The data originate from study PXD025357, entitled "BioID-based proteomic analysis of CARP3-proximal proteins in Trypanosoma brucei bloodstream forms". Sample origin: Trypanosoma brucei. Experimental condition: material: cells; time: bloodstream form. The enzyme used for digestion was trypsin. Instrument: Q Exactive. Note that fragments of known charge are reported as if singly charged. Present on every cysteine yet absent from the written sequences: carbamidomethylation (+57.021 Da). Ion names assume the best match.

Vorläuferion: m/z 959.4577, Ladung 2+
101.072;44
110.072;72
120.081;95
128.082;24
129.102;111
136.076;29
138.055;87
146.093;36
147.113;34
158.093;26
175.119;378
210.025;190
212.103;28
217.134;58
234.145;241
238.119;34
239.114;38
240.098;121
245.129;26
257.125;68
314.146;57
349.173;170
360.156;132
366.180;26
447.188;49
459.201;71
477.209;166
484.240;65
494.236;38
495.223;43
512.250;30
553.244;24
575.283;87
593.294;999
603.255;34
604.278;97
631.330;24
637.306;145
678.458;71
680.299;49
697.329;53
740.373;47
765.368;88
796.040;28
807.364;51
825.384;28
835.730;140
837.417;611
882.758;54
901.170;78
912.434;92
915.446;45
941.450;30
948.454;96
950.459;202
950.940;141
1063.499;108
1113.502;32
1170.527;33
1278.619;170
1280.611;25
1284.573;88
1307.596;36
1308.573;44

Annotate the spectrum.
147.113,y(1)
234.145,y(2)
349.173,y(3)
593.294,y(5)
837.417,y(7)
1278.619,y(11)
257.125,b(2)
314.146,b(3)
512.250,b(5)
697.329,b(7)
825.384,b(8)
129.102,y(1)-H2O
575.283,y(5)-H2O
948.454,y(8)-NH3
239.114,b(2)-H2O
240.098,b(2)-NH3
494.236,b(5)-H2O
495.223,b(5)-NH3
680.299,b(7)-NH3
1063.499,b(10)-H2O
101.072,a(1)
950.459,precursor-H2O^2
950.940,precursor-NH3^2
217.134,int. PF-CO
245.129,int. PF
360.156,int. PFD
447.188,int. PFDS
604.278,int. PFPFD
120.081,immonium F

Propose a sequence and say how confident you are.
QQGPTQGQQQPFPFDSK [99%]